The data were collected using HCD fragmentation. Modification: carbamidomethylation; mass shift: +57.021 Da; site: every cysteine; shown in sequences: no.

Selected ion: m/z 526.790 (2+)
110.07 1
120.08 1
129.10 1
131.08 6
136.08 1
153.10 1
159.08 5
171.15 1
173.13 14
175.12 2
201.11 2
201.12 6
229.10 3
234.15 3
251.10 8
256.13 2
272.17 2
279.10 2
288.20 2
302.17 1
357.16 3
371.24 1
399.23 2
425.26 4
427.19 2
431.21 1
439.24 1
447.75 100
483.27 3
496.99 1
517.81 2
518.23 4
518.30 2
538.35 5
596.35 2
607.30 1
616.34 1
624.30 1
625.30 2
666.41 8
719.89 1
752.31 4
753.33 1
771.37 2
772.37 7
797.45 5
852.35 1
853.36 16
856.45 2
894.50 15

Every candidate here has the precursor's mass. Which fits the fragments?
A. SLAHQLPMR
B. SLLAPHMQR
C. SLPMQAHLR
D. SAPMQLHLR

Answer: D
The b and y ion matches total 3 for A, 3 for B, 5 for C and 12 for D.

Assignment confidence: 99%
Marked peaks:
- immonium H, 110.07
- a2, 131.08
- b2, 159.08
- y1, 175.12
- internal PM-CO, 201.11
- internal PM, 229.10
- b3, 256.13
- y2, 288.20
- internal PMQ, 357.16
- y6++, 399.23
- y3, 425.26
- b8-NH3++, 431.21
- y7-NH3++, 439.24
- y7++, 447.75
- y8++, 483.27
- y4, 538.35
- internal PMQLH, 607.30
- y5, 666.41
- y6, 797.45
- y7, 894.50